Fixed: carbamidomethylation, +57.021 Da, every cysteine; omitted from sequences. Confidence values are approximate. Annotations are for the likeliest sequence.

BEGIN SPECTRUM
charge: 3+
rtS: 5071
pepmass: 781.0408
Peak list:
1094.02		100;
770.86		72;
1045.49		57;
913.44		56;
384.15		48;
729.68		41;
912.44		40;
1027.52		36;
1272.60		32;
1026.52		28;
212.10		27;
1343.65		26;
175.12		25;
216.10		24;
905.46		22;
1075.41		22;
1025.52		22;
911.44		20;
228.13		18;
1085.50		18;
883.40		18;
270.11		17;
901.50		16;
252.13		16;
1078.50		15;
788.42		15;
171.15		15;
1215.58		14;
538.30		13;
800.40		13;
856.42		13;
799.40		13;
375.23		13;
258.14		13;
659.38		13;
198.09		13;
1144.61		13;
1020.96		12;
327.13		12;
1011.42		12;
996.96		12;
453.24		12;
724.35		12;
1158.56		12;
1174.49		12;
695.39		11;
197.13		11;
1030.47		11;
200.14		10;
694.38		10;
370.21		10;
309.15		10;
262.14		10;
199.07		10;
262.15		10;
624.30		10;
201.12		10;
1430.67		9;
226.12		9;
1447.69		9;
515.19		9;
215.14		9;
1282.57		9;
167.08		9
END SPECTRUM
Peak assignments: {"252.13": "b3", "262.14": "y2", "309.15": "PPN internal", "453.24": "y8(2+)", "624.30": "PPNLSD internal", "729.68": "y20(3+)", "883.40": "y16(2+)", "905.46": "y8", "996.96": "y18(2+)", "1045.49": "y19(2+)", "1085.50": "y20-17(2+)", "1094.02": "y20(2+)", "1215.58": "y11-18", "1272.60": "y12-18"}
Candidate: GPPPNLSDCIGNVDSRAESIDK
P(correct): 90%
Modified residues: only the fixed ones; Formula: C96H157N29O37S; Theoretical neutral mass: 2340.1016 Da; Mass error: -0.4 ppm; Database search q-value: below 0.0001; Protein: Charged multivesicular body protein 5 (CHMP5, A0A671TTD7); Organism: Sparus aurata; Order taken from the database: G1-P2, N5-L6, S7-D14, S15-I20, D21-K22

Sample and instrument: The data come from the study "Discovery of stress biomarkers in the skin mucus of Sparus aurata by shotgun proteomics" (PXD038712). The origin of the sample is Sparus aurata. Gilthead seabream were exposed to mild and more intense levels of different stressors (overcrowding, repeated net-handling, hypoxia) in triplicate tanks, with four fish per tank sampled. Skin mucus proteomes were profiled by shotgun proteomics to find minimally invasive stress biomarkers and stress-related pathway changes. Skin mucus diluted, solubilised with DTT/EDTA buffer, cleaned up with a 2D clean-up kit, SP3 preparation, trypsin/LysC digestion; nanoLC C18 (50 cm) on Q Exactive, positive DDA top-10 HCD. Enzymatic digestion was performed using trypsin. Instrument: Q Exactive.